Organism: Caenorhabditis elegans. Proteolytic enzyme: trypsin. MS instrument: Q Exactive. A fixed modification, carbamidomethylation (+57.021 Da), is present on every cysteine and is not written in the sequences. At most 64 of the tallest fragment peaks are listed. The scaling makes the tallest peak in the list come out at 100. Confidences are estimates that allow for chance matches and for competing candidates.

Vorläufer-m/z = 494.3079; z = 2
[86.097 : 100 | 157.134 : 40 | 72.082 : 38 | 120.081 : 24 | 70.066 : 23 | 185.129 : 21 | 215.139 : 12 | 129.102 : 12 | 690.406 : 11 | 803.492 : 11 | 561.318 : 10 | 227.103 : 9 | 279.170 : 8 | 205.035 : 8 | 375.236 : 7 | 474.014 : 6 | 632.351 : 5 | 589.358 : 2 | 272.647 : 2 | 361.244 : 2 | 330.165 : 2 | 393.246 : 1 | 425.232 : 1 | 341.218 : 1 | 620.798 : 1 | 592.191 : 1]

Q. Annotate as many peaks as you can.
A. 86.097 imm. L/I | 157.134 a2 | 185.129 b2 | 215.139 internal LT | 129.102 y1-H2O | 690.406 y6 | 803.492 y7 | 589.358 y5 | 361.244 y3 | 330.165 internal TID | 393.246 y7-H2O²⁺

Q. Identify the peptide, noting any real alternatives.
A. ALLTIDLTK
Estimated confidence: 99%

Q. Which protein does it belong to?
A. Arginase (argn-1, A0A1X7RC97), residues 257 to 265.

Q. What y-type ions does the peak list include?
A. y3, y5, y6 and y7.

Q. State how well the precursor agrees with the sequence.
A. Computed m/z 494.3079, giving +0.1 ppm error.

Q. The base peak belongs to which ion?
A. The signal at m/z 86.097 is annotated imm. L/I: the immonium ion of leucine or isoleucine.